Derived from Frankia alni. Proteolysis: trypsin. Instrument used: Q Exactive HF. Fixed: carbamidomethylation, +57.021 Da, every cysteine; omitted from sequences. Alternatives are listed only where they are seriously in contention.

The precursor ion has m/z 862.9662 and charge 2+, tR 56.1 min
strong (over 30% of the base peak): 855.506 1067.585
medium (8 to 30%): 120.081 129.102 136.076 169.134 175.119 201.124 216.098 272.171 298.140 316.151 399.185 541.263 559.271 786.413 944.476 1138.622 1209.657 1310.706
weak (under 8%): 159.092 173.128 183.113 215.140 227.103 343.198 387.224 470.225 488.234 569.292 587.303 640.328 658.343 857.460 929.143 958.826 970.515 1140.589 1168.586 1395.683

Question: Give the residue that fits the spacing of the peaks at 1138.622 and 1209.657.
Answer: Between the peaks lies a gap of 71.035, matching alanine (A), for which the residue mass is 71.037.

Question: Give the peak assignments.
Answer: {"1067.585": "y10", "855.506": "y8", "1138.622": "y11", "316.151": "b3", "1310.706": "y13", "1209.657": "y12", "298.140": "b3-18", "175.119": "y1", "201.124": "b2", "216.098": "int(SQ)", "569.292": "b6-18", "587.303": "b6", "343.198": "int(VTAA)", "640.328": "b7-18", "173.128": "a2", "658.343": "b7", "183.113": "b2-18"}

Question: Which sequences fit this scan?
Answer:
1. VTDVTAAPDPLAALSQR [0.99]

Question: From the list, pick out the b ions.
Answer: b2, b3, b6 and b7.

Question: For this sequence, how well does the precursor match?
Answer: Computed m/z 862.9625, giving +4.3 ppm error.